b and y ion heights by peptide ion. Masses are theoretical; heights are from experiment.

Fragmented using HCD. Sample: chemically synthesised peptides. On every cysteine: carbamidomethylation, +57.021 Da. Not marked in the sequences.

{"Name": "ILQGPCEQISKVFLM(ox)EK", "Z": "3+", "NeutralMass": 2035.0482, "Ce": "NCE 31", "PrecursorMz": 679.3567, "x": [147.113,227.175,276.155,355.234,412.255,423.191,455.757,499.273,536.275,555.815,619.844,683.343,684.366,764.381,782.412,812.907,841.418,905.447,910.507,945.479,961.989,997.539,1110.623,1238.681,1367.724], "height": [0.09,0.36,0.06,0.10,0.02,0.09,0.02,0.05,0.11,0.02,0.04,0.17,0.16,0.09,0.12,0.32,1.00,0.33,0.04,0.01,0.10,0.17,0.06,0.04,0.03], "ion": ["y1","b2","y2","b3","b4","y3","y7²⁺","y8²⁺","y4","y9²⁺","y10²⁺","y5","y11²⁺","y12²⁺","y6","y13²⁺","y14²⁺","y15²⁺","y7","b16²⁺","y16²⁺","y8","y9","y10","y11"]}

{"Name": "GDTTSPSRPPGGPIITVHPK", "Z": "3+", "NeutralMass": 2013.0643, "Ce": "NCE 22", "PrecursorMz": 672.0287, "x": [147.113,173.056,191.116,244.166,274.103,375.151,381.224,450.215,452.784,462.183,481.295,498.741,555.762,581.341,606.859,660.831,684.909,694.425,717.373,728.425,776.952,802.369,807.509,820.468,870.991,885.960,904.561,921.515,1110.517,1212.710], "height": [0.01,0.01,0.01,0.01,0.03,0.02,0.01,0.01,0.01,0.07,0.01,0.01,0.01,0.03,0.03,0.01,0.01,0.02,0.01,0.03,1.00,0.01,0.01,0.37,0.14,0.01,0.01,0.01,0.01,0.01], "ion": ["y1","b2","y3²⁺","y2","b3","b4","y3","b9²⁺","y8²⁺","b5","y9²⁺","b10²⁺","b12²⁺","y5","y12²⁺","b14²⁺","y13²⁺","y6","b15²⁺","y14²⁺","y15²⁺","b8","y7","y16²⁺","y17²⁺","b18²⁺","y8","y18²⁺","b12","y12"]}

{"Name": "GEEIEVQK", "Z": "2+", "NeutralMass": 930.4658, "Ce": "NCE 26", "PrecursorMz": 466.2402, "x": [147.113,187.071,275.171,316.114,374.240,429.198,503.282,558.241,616.366,745.409,874.452], "height": [0.26,1.00,0.17,0.31,0.23,0.04,0.60,0.03,0.57,0.96,0.03], "ion": ["y1","b2","y2","b3","y3","b4","y4","b5","y5","y6","y7"]}

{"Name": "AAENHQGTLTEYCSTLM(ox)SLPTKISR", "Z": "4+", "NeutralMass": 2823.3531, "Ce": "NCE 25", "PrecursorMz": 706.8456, "x": [143.081,175.119,262.151,351.219,375.235,405.180,407.761,450.587,451.277,461.723,503.330,503.930,512.246,523.226,524.795,558.285,576.768,581.337,601.299,631.860,634.982,651.284,658.299,675.376,701.430,708.306,738.315,755.392,809.354,836.923,894.767,901.445,918.446,922.438,951.969,1008.511,1023.485,1048.582,1152.528,1315.591], "height": [0.07,0.02,0.03,0.05,0.02,0.08,0.03,0.02,0.02,0.08,0.02,0.13,0.21,0.03,0.09,0.29,0.22,0.13,0.02,0.17,0.11,0.06,0.10,0.69,0.17,0.02,0.04,1.00,0.21,0.85,0.04,0.33,0.04,0.21,0.27,0.05,0.07,0.03,0.19,0.04], "ion": ["b2","y1","y2","y6²⁺","y3","b8²⁺","y7²⁺","y12³⁺","y8²⁺","b9²⁺","y4","y13³⁺","b10²⁺","b5","y9²⁺","y14³⁺","b11²⁺","y10²⁺","y15³⁺","y11²⁺","y16³⁺","b6","b12²⁺","y12²⁺","y6","b7","b13²⁺","y13²⁺","b8","y14²⁺","y23³⁺","y15²⁺","y24³⁺","b9","y16²⁺","y17²⁺","b10","y9","b11","b12"]}

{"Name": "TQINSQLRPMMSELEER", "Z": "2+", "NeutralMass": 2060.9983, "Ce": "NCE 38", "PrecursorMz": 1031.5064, "x": [175.119,230.114,304.162,343.198,457.241,544.273,546.288,672.331,803.390,893.403,941.516,1121.497], "height": [0.88,1.00,0.69,0.12,0.07,0.05,0.27,0.04,0.05,0.06,0.19,0.72], "ion": ["y1","b2","y2","b3","b4","b5","y4","b6","y13²⁺","y7","b8","y9"]}

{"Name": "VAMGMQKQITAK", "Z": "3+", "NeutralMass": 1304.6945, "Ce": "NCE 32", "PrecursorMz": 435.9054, "x": [147.113,171.113,218.150,319.198,344.721,359.175,408.751,432.282,474.271,502.781,560.340,568.302,603.820,688.435,816.494,874.427,947.534,1004.556], "height": [0.65,0.64,0.51,0.57,0.03,0.01,0.07,0.27,0.25,0.98,0.38,1.00,0.90,0.58,0.41,0.01,0.10,0.52], "ion": ["y1","b2","y2","y3","y6²⁺","b4","y7²⁺","y4","y8²⁺","y9²⁺","y5","y10²⁺","y11²⁺","y6","y7","b8","y8","y9"]}

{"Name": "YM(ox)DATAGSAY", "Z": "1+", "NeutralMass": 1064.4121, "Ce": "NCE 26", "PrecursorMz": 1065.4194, "x": [253.118,311.106,340.150,397.172,426.133,468.209,497.170,569.257,598.218,640.294,669.255,726.276,755.321,813.308,884.345,902.356], "height": [0.04,0.45,0.03,0.11,0.75,0.18,0.90,0.61,0.78,0.13,1.00,0.44,0.17,0.67,0.70,0.09], "ion": ["y2","b2","y3","y4","b3","y5","b4","y6","b5","y7","b6","b7","y8","b8","b9","y9"]}

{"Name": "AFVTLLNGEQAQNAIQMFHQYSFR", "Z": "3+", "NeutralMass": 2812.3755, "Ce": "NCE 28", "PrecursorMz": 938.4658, "x": [175.119,219.113,318.181,322.187,409.219,419.229,532.313,572.283,622.287,645.397,678.830,700.341,759.440,771.370,816.461,835.399,837.400,870.917,934.947,984.469,999.468,1027.979,1085.000,1115.509,1121.557,1141.542,1198.084,1243.568,1248.608,1356.652,1427.689,1541.732], "height": [0.11,0.24,0.12,0.03,0.12,0.48,0.37,0.12,0.03,0.16,0.03,0.17,0.03,0.06,0.07,0.09,0.18,0.23,0.19,0.12,0.10,0.64,1.00,0.11,0.05,0.77,0.52,0.19,0.21,0.10,0.04,0.05], "ion": ["y1","b2","b3","y2","y3","b4","b5","y4","y9²⁺","b6","y10²⁺","y5","b7","y12²⁺","b8","y13²⁺","y6","y14²⁺","y15²⁺","y7","y16²⁺","y17²⁺","y18²⁺","y8","b20²⁺","y19²⁺","y20²⁺","y9","y21²⁺","y10","y11","y12"]}

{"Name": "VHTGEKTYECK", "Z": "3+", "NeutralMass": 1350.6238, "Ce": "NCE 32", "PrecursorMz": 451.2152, "x": [147.113,237.135,307.143,436.186,507.732,558.255,599.249,626.785,700.297], "height": [0.47,1.00,0.83,0.42,0.36,0.94,0.71,0.25,0.52], "ion": ["y1","b2","y2","y3","y8²⁺","y9²⁺","y4","y10²⁺","y5"]}

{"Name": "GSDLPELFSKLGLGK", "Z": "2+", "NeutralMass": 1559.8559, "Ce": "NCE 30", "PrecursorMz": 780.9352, "x": [147.113,204.134,260.088,317.218,373.172,374.240,470.225,487.324,594.853,615.419,651.395,708.909,712.351,849.519,962.603,1091.646,1187.631,1188.699,1244.652], "height": [0.07,0.11,0.55,0.01,0.13,0.09,0.02,0.05,1.00,0.04,0.16,0.02,0.02,0.25,0.18,0.13,0.02,0.82,0.02], "ion": ["y1","y2","b3","y3","b4","y4","b5","y5","y11²⁺","y6","y12²⁺","y13²⁺","b7","y8","y9","y10","b11","y11","b12"]}

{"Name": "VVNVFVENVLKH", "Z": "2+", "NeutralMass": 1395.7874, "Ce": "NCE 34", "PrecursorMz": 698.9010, "x": [156.077,199.144,284.172,313.187,370.208,397.256,412.255,419.743,493.277,496.324,542.811,559.324,599.833,610.367,649.367,658.392,739.410,787.435,838.478,901.478,985.547,1000.546,1084.615,1198.658,1297.726], "height": [0.45,0.45,0.18,1.00,0.01,0.15,0.16,0.01,0.09,0.04,0.04,0.06,0.09,0.09,0.03,0.01,0.15,0.01,0.20,0.01,0.39,0.01,0.08,0.15,0.01], "ion": ["y1","b2","y2","b3","y6²⁺","y3","b4","y7²⁺","y8²⁺","y4","y9²⁺","b5","y10²⁺","y5","y11²⁺","b6","y6","b7","y7","b8","y8","b9","y9","y10","y11"]}